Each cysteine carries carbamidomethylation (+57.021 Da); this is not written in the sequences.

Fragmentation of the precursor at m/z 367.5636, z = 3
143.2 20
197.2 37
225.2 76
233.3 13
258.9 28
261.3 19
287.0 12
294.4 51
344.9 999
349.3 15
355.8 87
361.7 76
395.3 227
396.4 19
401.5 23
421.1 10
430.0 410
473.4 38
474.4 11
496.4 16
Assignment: ELGITALHIK(+6.02), probability 0.99
Error: -0.6 ppm
Backbone bonds with an ion: 5 of 9
Residues whose order the peaks leave open: E1-L2, L7-K10
Ions assigned:
143.2 20 none
197.2 37 none
225.2 76 b2-18
233.3 13 none
258.9 28 y4^2
261.3 19 none
287.0 12 none
294.4 51 y5^2
344.9 999 y6^2
349.3 15 none
355.8 87 none
361.7 76 prec-18^3
395.3 227 b4-18
396.4 19 b4-18 13C
401.5 23 y7^2
421.1 10 none
430.0 410 y8^2
473.4 38 none
474.4 11 none
496.4 16 none

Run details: Biological source: Homo sapiens. Sample details: strain: HCT116; material: cells; treatment: anti-FLAG immunoprecipitation (iChIP of p16INK4A locus). Proteins were cut into peptides with trypsin. Acquired on LTQ Orbitrap Velos with CID. Fragment masses are of low resolution, good to about 0.5 m/z.